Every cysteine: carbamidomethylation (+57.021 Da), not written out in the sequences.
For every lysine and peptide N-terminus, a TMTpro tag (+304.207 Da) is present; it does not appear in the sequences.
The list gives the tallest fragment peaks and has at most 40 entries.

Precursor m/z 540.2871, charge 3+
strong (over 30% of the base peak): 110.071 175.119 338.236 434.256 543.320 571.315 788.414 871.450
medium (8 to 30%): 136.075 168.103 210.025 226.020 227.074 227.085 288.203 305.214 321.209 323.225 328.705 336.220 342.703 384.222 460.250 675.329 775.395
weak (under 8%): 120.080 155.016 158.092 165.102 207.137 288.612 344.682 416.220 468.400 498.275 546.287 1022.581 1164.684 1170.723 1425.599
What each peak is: 175.119 y1; 288.203 y2; 546.287 y4; 675.329 y5; 788.414 y6; 434.256 b1; 571.315 b2; 342.703 b3++; 416.220 b4++; 158.092 y1-NH3; 871.450 y7-CH4SO; 543.320 a2; 110.071 immonium H; 305.214 intact tag
Ranking:
1. EHLM(+15.99)LEEELR (near certain, 99%)
PTMs: oxidation on M4
Calculated monoisotopic mass: 1617.8357 Da
Precursor mass error: +2.3 ppm
Intensity explained: 58%
Bond coverage: 8 of 9
Neutral mass: 1617.839 Da
Order not shown by the fragments: none

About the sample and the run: Taxonomy: Rattus norvegicus. Conditions of this sample: material: primary neurons. Peptides were generated by digestion with trypsin. The peptides were measured on Orbitrap Exploris 480. Charge deconvolution was applied to those fragments whose charge was readable.